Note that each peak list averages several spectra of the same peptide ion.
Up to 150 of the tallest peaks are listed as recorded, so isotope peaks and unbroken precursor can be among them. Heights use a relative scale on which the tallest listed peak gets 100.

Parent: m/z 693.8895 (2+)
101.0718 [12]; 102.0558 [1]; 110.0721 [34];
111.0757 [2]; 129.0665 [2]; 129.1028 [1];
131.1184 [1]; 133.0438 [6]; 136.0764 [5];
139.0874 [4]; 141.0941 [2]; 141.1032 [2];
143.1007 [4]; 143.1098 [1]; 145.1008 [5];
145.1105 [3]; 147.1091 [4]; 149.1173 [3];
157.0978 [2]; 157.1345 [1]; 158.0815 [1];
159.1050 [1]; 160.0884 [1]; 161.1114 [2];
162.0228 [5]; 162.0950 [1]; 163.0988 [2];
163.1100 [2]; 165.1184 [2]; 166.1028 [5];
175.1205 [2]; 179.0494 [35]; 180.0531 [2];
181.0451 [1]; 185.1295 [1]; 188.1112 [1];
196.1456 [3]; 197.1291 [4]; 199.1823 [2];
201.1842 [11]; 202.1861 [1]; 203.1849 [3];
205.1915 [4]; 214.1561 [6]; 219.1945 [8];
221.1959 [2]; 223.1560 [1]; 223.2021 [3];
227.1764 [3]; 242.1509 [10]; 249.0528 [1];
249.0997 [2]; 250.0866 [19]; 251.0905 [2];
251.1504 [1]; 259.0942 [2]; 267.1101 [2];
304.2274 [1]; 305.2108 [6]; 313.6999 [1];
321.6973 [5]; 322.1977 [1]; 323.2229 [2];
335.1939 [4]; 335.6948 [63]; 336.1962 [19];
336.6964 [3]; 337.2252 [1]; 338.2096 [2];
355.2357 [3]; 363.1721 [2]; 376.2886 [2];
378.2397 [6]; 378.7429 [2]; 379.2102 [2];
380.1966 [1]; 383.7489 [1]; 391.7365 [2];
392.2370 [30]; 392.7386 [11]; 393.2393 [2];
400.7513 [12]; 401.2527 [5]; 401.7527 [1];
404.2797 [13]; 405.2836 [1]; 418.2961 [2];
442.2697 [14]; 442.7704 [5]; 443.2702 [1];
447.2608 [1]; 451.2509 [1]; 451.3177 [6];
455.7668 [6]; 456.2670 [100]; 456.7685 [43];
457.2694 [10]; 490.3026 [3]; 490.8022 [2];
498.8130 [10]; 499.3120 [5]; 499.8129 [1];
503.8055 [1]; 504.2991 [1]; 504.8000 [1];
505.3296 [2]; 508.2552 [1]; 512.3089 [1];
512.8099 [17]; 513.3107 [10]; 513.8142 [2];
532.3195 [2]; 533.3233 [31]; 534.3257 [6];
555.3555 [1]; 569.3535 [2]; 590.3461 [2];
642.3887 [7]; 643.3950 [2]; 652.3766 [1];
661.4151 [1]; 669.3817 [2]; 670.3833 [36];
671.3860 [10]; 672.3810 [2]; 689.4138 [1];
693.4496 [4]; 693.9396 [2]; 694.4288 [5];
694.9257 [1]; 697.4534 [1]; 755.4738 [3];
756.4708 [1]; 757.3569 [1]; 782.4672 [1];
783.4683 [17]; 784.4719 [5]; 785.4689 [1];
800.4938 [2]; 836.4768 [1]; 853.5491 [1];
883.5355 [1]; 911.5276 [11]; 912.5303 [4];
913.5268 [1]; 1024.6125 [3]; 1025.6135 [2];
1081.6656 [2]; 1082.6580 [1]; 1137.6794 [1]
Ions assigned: 101.0718 imm Q, 102.0558 imm E, 110.0721 imm H, 111.0757 imm H isotope, 133.0438 imm C(cam), 157.1345 int LA-CO, 179.0494 y1, 180.0531 y1 isotope, 185.1295 int LA, 199.1823 int IL-CO, 214.1561 int IQ-CO, 223.1560 int HI-CO, 227.1764 int IL, 242.1509 int IQ, 249.0997 int EH-H2O, 250.0866 y2, 251.0905 y2 isotope, 251.1504 int HI, 267.1101 int EH, 305.2108 whole tag, 355.2357 int IQI, 363.1721 y3, 376.2886 a1, 379.2102 int HIQ, 380.1966 int EHI, 392.2370 b4 2+, 392.7386 b4 2+ isotope, 393.2393 b4 2+ 2nd isotope, 404.2797 b1, 405.2836 b1 isotope, 447.2608 b5-H2O 2+, 456.2670 b5 2+, 456.7685 b5 2+ isotope, 457.2694 b5 2+ 2nd isotope, 503.8055 b6-H2O 2+, 504.2991 b6-NH3 2+, 504.8000 b6-NH3 2+ isotope, 505.3296 a2, 508.2552 int EHIQ, 512.8099 b6 2+, 513.3107 b6 2+ isotope, 513.8142 b6 2+ 2nd isotope, 533.3233 b2, 534.3257 b2 isotope, 569.3535 b7 2+, 642.3887 a3, 643.3950 a3 isotope, 652.3766 b3-H2O, 670.3833 b3, 671.3860 b3 isotope, 672.3810 b3 2nd isotope, 755.4738 a4, 756.4708 a4 isotope, 783.4683 b4, 784.4719 b4 isotope, 785.4689 b4 2nd isotope, 883.5355 a5, 911.5276 b5, 912.5303 b5 isotope, 913.5268 b5 2nd isotope, 1024.6125 b6, 1025.6135 b6 isotope
Match: (+304.21)-VEHIQILAC(+57.02)
Certainty: 99%
Chemical formula: C54[13C]7H103N16[15N]O17S
Monoisotopic mass: 1385.7644 Da
Matched intensity: 63%
Bonds covered: 8 of 8
Protein: Glutamine--fructose-6-phosphate aminotransferase [isomerizing] (glmS, P17169)
Location: 293-301
Protein's organism: Escherichia coli

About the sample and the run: Taxon: Escherichia coli. Fragmentation method: HCD.